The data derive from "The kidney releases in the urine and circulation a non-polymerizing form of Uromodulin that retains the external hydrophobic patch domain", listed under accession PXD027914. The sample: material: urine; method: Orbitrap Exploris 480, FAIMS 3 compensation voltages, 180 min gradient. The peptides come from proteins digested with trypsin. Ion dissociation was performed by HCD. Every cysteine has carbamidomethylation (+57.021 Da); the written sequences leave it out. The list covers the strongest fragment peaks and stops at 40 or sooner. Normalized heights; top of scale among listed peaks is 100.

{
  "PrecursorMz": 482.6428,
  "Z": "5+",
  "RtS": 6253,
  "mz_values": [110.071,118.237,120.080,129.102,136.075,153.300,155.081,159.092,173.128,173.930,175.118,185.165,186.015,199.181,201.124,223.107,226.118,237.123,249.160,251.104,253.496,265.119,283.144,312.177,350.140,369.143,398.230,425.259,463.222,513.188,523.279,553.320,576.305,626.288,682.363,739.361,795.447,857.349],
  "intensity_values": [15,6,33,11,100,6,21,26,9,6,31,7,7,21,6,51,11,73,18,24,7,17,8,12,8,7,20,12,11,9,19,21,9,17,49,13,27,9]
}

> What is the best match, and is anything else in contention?
TYWEDNKNSLISYLEQIHR
Estimated confidence: very high

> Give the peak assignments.
H immonium (110.071), Y immonium (136.075), W immonium (159.092), int. SL-CO (173.128), y1 (175.118), int. SL (201.124), int. SY-CO (223.107), a2 (237.123), int. SY (251.104), b2 (265.119), y2 (312.177), y6^2 (398.230), y3 (425.259), y8^2 (523.279), y4 (553.320), b10^2 (626.288), y5 (682.363), y6 (795.447)

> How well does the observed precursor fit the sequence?
Error +0.6 ppm vs. calculated m/z 482.6425.

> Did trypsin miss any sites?
1; cleavage was missed after K7.

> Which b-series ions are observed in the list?
b2 and b10.